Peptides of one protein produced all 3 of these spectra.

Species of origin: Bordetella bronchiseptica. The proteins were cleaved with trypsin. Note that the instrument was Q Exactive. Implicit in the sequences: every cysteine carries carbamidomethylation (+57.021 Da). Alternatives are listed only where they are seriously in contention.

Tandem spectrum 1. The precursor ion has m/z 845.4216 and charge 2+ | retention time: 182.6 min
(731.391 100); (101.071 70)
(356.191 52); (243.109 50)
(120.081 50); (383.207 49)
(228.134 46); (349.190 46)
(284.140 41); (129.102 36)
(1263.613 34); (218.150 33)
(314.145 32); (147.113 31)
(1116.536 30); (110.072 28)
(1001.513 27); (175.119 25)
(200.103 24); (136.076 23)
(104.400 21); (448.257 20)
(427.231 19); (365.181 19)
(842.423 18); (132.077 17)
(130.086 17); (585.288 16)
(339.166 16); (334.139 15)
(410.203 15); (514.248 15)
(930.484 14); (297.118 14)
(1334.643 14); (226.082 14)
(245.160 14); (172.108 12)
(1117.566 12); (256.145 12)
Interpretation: INQAFDAAQPWVMAK
Certainty: near certain
Close rivals: none in contention
Annotated peaks:
101.071,Imm-Q
120.081,Imm-F
129.102,y1-H2O
130.086,y1-NH3
147.113,y1
172.108,int(QA-CO)
200.103,int(QA)
218.150,y2
228.134,b2
243.109,int(NQ)
256.145,int(PW-CO)
284.140,int(PW)
314.145,int(NQA)
334.139,int(AFD)
339.166,b3-NH3
349.190,y3
356.191,b3
383.207,int(PWV)
410.203,b4-NH3
427.231,b4
448.257,y4
514.248,int(PWVM)
731.391,y6
842.423,y7-NH3
930.484,y8
1001.513,y9
1116.536,y10
1263.613,y11
1334.643,y12

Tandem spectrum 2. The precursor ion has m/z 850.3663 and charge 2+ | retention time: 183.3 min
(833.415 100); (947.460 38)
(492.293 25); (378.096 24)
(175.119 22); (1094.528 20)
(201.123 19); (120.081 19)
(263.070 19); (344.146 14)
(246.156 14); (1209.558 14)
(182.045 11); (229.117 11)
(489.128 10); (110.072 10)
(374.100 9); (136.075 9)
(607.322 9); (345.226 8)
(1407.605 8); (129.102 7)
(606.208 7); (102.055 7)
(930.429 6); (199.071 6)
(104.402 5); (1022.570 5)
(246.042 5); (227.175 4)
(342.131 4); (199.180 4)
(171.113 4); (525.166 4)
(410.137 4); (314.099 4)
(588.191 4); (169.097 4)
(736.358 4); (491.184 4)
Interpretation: VEDM[+15.9949]DFNPEDFVAR
Certainty: near certain
Close rivals: none in contention
Annotated peaks:
102.055,Imm-E
120.081,Imm-F
171.113,int(VA)
175.119,y1
201.123,a2
229.117,b2
246.156,y2
263.070,int(DM[+15.9949])
342.131,int(PED)
344.146,b3
345.226,y3
378.096,int(DM[+15.9949]D)
410.137,int(M[+15.9949]DF)
491.184,b4
492.293,y4
525.166,int(DM[+15.9949]DF)
606.208,b5
607.322,y5
736.358,y6
833.415,y7
930.429,y8-NH3
947.460,y8
1094.528,y9
1209.558,y10

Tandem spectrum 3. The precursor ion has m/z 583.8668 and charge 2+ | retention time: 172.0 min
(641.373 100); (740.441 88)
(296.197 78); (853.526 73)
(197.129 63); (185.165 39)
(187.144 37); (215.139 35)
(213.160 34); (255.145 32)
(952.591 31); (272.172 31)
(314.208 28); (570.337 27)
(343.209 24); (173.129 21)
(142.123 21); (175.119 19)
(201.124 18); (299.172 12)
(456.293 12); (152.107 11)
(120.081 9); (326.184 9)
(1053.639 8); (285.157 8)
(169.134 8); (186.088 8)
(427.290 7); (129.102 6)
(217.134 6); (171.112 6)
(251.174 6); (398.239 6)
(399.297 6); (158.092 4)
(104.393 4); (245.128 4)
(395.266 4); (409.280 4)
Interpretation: LTVLVANLAPR
Certainty: near certain
Close rivals: none in contention
Annotated peaks:
158.092,y1-NH3
171.112,int(VA)
173.129,int(TV-CO)
175.119,y1
185.165,int(VL-CO)
186.088,int(AN)
187.144,a2
197.129,b2-H2O
201.124,int(TV)
213.160,int(VL)
215.139,b2
255.145,y2-NH3
272.172,y2
285.157,int(VAN)
296.197,b3-H2O
299.172,int(ANL)
314.208,b3
326.184,y3-NH3
343.209,y3
398.239,int(LVAN)
399.297,a4
409.280,b4-H2O
427.290,b4
456.293,y4
570.337,y5
641.373,y6
740.441,y7
853.526,y8
952.591,y9
1053.639,y10

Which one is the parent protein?
Methionine--tRNA ligase (metG, Q7WP45).

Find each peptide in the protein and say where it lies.
VEDMDFNPEDFVAR (377-390), INQAFDAAQPWVMAK (461-475), LTVLVANLAPR (641-651).

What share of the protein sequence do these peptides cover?
They account for 40 of the protein's 692 residues (6%).